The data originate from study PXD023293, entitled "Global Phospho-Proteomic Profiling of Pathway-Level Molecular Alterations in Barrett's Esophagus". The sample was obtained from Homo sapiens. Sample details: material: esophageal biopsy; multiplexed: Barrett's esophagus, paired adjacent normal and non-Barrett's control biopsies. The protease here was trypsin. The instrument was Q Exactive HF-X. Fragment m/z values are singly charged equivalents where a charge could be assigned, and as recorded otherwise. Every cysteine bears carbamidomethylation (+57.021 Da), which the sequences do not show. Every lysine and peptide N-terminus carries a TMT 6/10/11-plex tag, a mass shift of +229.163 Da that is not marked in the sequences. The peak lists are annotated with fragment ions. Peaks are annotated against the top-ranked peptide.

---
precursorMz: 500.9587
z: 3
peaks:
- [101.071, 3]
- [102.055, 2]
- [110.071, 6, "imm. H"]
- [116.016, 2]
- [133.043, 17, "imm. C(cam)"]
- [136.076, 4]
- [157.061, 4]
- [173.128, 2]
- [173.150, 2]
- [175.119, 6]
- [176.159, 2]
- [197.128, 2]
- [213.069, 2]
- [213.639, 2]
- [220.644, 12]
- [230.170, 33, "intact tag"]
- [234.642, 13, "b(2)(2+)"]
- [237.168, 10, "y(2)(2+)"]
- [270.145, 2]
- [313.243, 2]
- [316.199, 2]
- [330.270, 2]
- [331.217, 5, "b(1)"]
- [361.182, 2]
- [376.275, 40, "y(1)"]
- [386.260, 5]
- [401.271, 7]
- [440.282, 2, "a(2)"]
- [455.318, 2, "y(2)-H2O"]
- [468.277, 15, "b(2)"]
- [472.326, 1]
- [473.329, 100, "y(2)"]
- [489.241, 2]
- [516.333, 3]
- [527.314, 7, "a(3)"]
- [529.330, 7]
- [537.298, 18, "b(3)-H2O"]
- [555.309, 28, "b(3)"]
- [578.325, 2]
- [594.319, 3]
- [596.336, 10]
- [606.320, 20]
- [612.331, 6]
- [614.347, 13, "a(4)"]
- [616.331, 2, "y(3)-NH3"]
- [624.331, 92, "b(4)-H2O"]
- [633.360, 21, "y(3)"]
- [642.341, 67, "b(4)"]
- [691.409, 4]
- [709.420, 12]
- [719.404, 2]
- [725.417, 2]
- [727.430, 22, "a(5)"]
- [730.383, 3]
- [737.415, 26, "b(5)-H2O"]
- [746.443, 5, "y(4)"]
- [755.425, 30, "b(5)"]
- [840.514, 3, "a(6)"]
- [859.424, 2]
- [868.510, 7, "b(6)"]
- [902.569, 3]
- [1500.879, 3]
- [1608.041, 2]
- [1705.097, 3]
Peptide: THSSLLCPK
Est. probability: 99%
Modified residues: only the fixed ones; Calculated monoisotopic mass: 1499.8536 Da; Share of listed intensity explained: 79%; Bond coverage: 8 of 8; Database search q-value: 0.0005; Protein: Alpha-2-macroglobulin-like protein 1 (A2ML1, A8K2U0); Neutral mass: 1499.854 Da; Order not shown by the fragments: none